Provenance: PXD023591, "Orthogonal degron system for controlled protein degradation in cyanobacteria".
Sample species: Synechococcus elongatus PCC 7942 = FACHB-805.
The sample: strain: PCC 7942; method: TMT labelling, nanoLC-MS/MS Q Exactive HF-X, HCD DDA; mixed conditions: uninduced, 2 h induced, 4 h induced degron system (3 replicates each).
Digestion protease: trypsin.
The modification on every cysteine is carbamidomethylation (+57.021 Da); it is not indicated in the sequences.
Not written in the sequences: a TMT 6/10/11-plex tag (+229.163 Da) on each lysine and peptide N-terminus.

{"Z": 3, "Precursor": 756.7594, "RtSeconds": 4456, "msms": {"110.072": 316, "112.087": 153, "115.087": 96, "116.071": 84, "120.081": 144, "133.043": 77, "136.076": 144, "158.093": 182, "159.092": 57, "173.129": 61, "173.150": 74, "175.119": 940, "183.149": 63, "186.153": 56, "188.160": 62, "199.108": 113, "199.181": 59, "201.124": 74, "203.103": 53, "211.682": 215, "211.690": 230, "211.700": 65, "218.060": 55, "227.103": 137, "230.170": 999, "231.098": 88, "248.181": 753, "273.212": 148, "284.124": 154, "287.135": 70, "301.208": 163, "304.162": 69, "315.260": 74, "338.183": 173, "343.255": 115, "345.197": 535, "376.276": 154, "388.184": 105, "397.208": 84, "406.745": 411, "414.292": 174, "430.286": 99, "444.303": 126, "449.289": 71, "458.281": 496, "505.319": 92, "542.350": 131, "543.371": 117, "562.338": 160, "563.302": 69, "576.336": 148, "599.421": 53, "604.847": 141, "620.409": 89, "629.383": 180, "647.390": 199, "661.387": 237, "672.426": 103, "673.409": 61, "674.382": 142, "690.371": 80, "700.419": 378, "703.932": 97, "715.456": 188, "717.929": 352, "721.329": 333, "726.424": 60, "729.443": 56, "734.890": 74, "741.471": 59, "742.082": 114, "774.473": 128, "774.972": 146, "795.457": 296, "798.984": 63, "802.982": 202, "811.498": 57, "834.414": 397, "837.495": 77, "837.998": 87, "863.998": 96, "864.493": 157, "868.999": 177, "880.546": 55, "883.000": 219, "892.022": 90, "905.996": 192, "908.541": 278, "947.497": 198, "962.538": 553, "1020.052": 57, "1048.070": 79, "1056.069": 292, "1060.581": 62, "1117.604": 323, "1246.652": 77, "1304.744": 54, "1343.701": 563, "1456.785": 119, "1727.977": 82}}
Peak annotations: 175.119 is y(1) +R, 304.162 is y(2) +E, 721.329 is y(6), 834.414 is y(7) +L, 947.497 is y(8) +I, 1060.581 is y(9) +L, 1117.604 is y(10) +G, 1246.652 is y(11) +E, 1343.701 is y(12) +P, 1456.785 is y(13) +L, 905.996 is y(16)++ +PTR, 962.538 is y(17)++ +L, 345.197 is b(1) +D, 458.281 is b(2) +L, 406.745 is b(5)++ +PTR, 576.336 is b(8)++ +LPE, 604.847 is b(9)++ +G, 661.387 is b(10)++ +L, 717.929 is b(11)++ +I, 774.473 is b(12)++ +L, 802.982 is b(13)++ +G, 883.000 is b(14)++ +C, 158.093 is y(1)-NH3, 287.135 is y(2)-NH3, 388.184 is y(3)-NH3, 795.457 is b(5)-NH3, 908.541 is b(6)-NH3, 1304.744 is b(10)-NH3, 430.286 is a(2), 173.129 is int. VT-CO, 199.108 is int. PT, 201.124 is int. VT, 203.103 is int. TE-CO, 218.060 is int. GC, 227.103 is int. PE, 231.098 is int. TE, 284.124 is int. PEG, 397.208 is int. LPEG, 112.087 is immonium R-NH3, 133.043 is immonium C(cam), 230.170 is tag ion, 774.972 is b(12)++ iso1
ID: DLPTRLPEGLILGCVTER (99%)
Modified residues: only the fixed ones | Calculated monoisotopic mass: 2267.2510 Da | Precursor mass error: +2.3 ppm | Intensity explained: 57% | Backbone bonds with an ion: 14 of 17 | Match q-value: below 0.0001 | Measured neutral mass: 2267.256 Da | Order not shown by the fragments: P3-R5, V15-T16